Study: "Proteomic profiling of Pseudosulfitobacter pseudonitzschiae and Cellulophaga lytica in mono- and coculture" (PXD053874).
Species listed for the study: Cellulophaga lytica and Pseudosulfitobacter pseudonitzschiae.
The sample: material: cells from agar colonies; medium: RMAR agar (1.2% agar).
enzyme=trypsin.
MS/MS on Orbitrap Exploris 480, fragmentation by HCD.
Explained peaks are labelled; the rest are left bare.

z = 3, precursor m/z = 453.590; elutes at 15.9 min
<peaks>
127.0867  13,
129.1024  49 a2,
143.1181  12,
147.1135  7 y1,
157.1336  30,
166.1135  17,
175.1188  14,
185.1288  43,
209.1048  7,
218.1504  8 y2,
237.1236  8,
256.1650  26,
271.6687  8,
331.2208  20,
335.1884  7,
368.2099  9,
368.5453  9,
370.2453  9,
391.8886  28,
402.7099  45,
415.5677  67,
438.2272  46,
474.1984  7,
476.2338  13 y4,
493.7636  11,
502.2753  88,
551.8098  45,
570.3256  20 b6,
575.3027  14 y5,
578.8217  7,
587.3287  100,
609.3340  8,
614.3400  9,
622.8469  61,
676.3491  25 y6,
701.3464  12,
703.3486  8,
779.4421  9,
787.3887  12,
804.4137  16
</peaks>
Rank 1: VGKEGVITVEEAK
Posterior probability: 90%
Other candidates: none
Mods: none | Calculated monoisotopic mass: 1357.7453 Da | Explained intensity: 14% | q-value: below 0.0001 | From protein: Chaperonin GroEL (groEL, F0RCC5) | Protein positions: 169-181 | Taxon: Cellulophaga lytica | Neutral mass: 1357.748 Da | Residues whose order the peaks leave open: V1-V6